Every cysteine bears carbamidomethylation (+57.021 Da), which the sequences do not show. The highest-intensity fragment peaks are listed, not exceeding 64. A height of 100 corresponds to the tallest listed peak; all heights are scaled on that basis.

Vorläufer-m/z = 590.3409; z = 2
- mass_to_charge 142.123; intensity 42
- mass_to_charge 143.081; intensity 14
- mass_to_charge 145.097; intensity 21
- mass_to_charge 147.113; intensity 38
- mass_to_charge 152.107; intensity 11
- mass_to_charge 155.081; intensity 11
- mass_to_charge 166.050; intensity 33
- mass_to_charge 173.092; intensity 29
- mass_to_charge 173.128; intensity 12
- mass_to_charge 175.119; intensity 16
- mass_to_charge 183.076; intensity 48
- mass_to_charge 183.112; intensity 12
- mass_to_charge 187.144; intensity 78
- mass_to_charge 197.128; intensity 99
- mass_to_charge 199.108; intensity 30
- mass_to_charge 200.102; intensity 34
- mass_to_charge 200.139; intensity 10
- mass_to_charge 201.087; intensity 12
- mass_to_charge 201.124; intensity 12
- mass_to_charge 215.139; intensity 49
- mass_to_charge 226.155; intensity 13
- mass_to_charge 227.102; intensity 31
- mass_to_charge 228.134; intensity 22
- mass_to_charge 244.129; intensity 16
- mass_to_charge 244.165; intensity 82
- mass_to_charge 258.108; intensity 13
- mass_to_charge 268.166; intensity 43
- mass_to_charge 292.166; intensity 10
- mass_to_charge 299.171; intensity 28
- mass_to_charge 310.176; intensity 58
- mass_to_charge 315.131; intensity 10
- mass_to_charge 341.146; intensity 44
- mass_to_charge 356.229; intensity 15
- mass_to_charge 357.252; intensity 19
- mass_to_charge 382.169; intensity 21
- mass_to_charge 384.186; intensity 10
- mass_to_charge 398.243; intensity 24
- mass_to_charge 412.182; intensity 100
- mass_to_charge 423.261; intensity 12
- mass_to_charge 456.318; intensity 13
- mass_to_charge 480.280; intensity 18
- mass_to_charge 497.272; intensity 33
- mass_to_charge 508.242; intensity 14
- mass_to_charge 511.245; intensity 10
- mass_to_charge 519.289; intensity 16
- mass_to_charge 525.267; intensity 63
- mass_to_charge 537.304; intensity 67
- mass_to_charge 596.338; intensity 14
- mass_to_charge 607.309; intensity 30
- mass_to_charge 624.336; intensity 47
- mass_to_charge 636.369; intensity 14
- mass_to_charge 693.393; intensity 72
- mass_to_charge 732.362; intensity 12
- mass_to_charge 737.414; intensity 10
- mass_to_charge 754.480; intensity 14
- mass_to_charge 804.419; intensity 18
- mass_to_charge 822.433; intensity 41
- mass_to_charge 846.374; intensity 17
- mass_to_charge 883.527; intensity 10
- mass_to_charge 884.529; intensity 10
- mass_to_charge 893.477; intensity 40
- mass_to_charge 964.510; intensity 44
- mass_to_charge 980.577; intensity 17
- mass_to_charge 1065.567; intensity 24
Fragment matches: 147.113 -> y1, 183.076 -> b2-NH3, 200.102 -> b2, 226.155 -> y2-H2O, 244.165 -> y2, 357.252 -> y3, 456.318 -> y4, 754.480 -> y7, 883.527 -> y8, 884.529 -> y8+i, 980.577 -> y9
Proposed sequence: AQPENAIVLPK (prob. 0.90)
Theoretical neutral mass: 1178.6659 Da
Share of listed intensity explained: 16%
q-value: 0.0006
Protein: Mitochondrial import inner membrane translocase subunit TIM50 (MMYC01_200612, A0A175WH51)
Location: 360-370
Observed mass: 1178.667 Da
Likely interfering peptide: ITAAEGVGGLYK, 2+, precursor 589.83. Ions: 215.139 -> b2, 310.176 -> y2, 423.261 -> y3, 480.280 -> y4, 537.304 -> y5, 636.369 -> y6, 693.393 -> y7, 822.433 -> y8, 893.477 -> y9, 964.510 -> y10

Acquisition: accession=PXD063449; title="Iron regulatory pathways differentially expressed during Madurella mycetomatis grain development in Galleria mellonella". The origin of the sample is Madurella mycetomatis. Recorded for this sample: strain: MM55; material: mycelia; treatment: iron limitation; time: 7 days; medium: iron-deplete yeast nitrogen base with glucose and glutamine, pH 6.5; extract: SDS lysate, FASP tryptic digest. Cleavage enzyme: trypsin. MS instrument: Q Exactive | fragmentation: HCD.